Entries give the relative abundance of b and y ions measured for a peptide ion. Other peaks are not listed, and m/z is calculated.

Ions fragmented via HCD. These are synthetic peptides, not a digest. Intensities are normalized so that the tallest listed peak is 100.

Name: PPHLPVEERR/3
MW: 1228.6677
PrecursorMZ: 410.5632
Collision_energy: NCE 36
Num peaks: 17
166.114 11 y(2)^2+
175.119 55 y(1)
195.113 8 b(2)
230.635 29 y(3)^2+
331.220 10 y(2)
332.172 4 b(3)
344.690 4 y(5)^2+
393.217 100 y(6)^2+
445.256 8 b(4)
449.759 60 y(7)^2+
460.263 8 y(3)
518.288 24 y(8)^2+
566.815 16 y(9)^2+
589.305 5 y(4)
688.374 5 y(5)
785.426 51 y(6)
898.510 9 y(7)

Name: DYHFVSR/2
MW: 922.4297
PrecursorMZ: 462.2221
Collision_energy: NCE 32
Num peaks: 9
175.119 21 y(1)
262.151 6 y(2)
323.177 73 y(5)^2+
361.219 29 y(3)
404.709 9 y(6)^2+
416.156 20 b(3)
508.288 100 y(4)
563.225 2 b(4)
645.347 34 y(5)

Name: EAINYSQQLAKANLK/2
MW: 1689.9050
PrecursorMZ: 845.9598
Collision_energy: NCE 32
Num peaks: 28
147.113 31 y(1)
201.087 71 b(2)
260.197 23 y(2)
314.171 23 b(3)
374.240 29 y(3)
428.214 20 b(4)
445.277 49 y(4)
550.825 11 y(10)^2+
573.372 46 y(5)
591.277 17 b(5)
632.356 23 y(11)^2+
644.409 51 y(6)
678.309 6 b(6)
689.378 54 y(12)^2+
716.365 3 b(13)^2+
745.920 31 y(13)^2+
757.493 40 y(7)
772.907 6 b(14)^2+
781.438 11 y(14)^2+
885.552 31 y(8)
934.427 9 b(8)
1013.610 29 y(9)
1100.642 100 y(10)
1118.548 9 b(10)
1263.706 34 y(11)
1317.680 6 b(12)
1377.749 34 y(12)
1431.723 9 b(13)

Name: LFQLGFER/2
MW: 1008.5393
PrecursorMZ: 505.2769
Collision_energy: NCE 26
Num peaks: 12
175.119 4 y(1)
261.160 33 b(2)
304.162 6 y(2)
375.201 16 y(6)^2+
389.218 35 b(3)
448.735 14 y(7)^2+
451.230 7 y(3)
502.302 6 b(4)
508.251 66 y(4)
621.336 62 y(5)
749.394 100 y(6)
896.462 16 y(7)

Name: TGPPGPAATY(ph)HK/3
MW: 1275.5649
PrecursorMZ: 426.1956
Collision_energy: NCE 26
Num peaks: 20
147.113 3 y(1)
159.076 16 b(2)
256.129 2 b(3)
284.172 2 y(2)
314.628 5 y(4)^2+
350.147 3 y(5)^2+
410.203 8 b(5)
434.192 17 y(7)^2+
462.702 15 y(8)^2+
511.229 100 y(9)^2+
527.201 5 y(3)
559.755 74 y(10)^2+
578.293 1 b(7)
588.266 13 y(11)^2+
628.249 10 y(4)
699.286 12 y(5)
770.323 5 y(6)
867.376 6 y(7)
924.398 6 y(8)
1021.450 8 y(9)

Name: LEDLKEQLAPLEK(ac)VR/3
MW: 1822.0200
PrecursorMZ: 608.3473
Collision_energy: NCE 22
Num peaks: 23
243.134 10 b(2)
274.187 1 y(2)
358.161 4 b(3)
392.240 90 y(6)^2+
427.758 11 y(7)^2+
428.724 4 b(7)^2+
444.293 3 y(3)
485.266 20 b(8)^2+
520.785 30 b(9)^2+
569.311 4 b(10)^2+
573.336 8 y(4)
599.340 1 b(5)
625.853 1 b(11)^2+
676.898 2 y(11)^2+
686.420 5 y(5)
733.440 2 y(12)^2+
783.472 100 y(6)
790.954 26 y(13)^2+
854.509 6 y(7)
855.475 8 y(14)^2+
856.441 8 b(7)
969.525 10 b(8)
1040.562 33 b(9)

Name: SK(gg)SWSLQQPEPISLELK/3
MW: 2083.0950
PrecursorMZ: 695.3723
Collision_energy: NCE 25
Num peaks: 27
147.113 2 y(1)
260.197 3 y(2)
330.177 10 b(2)
389.239 2 y(3)
400.250 14 y(7)^2+
402.206 5 b(6)^2+
417.209 4 b(3)
466.235 13 b(7)^2+
502.324 1 y(4)
513.297 40 y(9)^2+
530.265 14 b(8)^2+
577.327 3 y(10)^2+
578.791 2 b(9)^2+
589.356 9 y(5)
603.289 6 b(4)
641.356 2 y(11)^2+
643.312 4 b(10)^2+
690.321 16 b(5)
702.440 1 y(6)
799.492 56 y(7)
803.405 24 b(6)
928.535 5 y(8)
931.463 20 b(7)
1025.588 100 y(9)
1059.522 22 b(8)
1153.646 7 y(10)
1285.617 2 b(10)